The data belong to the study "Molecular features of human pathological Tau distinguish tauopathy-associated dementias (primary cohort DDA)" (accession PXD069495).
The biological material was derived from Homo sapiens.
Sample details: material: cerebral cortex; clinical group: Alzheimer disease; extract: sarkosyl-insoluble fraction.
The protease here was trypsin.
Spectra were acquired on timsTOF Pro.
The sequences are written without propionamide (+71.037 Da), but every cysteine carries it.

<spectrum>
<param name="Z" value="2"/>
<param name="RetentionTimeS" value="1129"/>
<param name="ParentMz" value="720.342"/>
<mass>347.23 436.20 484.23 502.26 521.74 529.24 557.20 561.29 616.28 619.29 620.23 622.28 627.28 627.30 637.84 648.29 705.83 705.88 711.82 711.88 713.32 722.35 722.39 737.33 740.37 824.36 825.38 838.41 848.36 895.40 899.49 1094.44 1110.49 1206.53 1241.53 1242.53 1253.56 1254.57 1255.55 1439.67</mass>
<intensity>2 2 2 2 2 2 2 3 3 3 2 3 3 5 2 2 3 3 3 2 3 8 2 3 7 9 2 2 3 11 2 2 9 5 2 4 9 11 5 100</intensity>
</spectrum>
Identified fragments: 347.23: y3; 1253.56: y11; 627.28: y11^2; 848.36: b8; 1206.53: b11; 711.82: prec-NH3^2; 1439.67: prec; 1254.57: y11 isotope
Leading candidate: SVSDDSEKNMISK
Estimated confidence: high
Mods: none; Molecular formula: C57H98N16O25S; Bond coverage: 4 of 12; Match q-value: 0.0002; Protein's organism: Homo sapiens
Probable co-eluting peptide: VTMSQASTEASSDK [z=2] - 436.20: y4; 737.33: y7; 824.36: y8; 895.40: y9; 1110.49: y11; 1241.53: y12